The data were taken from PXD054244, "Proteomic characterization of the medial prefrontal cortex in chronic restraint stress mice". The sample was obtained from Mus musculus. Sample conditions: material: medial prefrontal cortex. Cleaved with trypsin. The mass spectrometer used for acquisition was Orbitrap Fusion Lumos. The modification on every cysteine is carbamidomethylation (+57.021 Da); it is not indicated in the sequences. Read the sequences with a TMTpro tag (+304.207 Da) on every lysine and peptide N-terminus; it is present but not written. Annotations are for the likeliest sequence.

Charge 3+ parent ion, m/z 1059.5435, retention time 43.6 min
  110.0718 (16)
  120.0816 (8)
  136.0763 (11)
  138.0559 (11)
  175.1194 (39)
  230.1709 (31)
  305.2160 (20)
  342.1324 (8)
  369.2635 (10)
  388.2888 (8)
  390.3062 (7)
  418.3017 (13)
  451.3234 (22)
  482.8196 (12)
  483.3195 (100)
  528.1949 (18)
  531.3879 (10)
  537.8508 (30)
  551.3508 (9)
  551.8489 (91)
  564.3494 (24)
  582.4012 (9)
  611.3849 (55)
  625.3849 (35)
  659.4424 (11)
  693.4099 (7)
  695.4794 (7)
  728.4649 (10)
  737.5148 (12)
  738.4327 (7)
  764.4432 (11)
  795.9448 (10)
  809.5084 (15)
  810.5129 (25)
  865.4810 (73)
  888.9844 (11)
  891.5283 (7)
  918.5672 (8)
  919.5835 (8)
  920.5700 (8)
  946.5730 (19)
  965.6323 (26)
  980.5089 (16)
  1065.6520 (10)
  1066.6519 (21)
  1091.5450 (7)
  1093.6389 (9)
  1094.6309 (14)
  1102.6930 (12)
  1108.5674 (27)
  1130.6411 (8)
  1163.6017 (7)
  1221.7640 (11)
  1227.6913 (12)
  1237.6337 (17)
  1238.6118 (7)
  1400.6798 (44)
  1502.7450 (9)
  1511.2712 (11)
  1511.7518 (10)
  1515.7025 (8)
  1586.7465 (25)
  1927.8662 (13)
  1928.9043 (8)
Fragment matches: y1 +R 175.1194 | y4 +YLL 564.3494 | y7 +TAE 865.4810 | y8 +D 980.5089 | y9 +Q 1108.5674 | y11 +YE 1400.6798 | y12 +D 1515.7025 | y13 +A 1586.7465 | y16 +PED 1927.8662 | b1 +K 737.5148 | b1²⁺ 369.2635 | b3 +ID 965.6323 | b3²⁺ 483.3195 | b4 +H 1102.6930 | b4²⁺ 551.8489 | b5²⁺ +F 625.3849 | b7²⁺ +PE 738.4327 | b8²⁺ +D 795.9448 | b10²⁺ +AD 888.9844 | y9-NH3 1091.5450 | internal-PED 342.1324 | internal-PEDAD 528.1949 | immonium H 110.0718 | immonium F 120.0816 | immonium Y 136.0763 | cleaved tag 305.2160
Sequence: KIDHFPEDADYEQDTAEYLLR
Est. probability: 99%
Mass error: +4.0 ppm
Matched intensity: 57%
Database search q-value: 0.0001
Order not shown by the fragments: I2-D3, P6-E7, Y11-E12, T15-E17, Y18-L20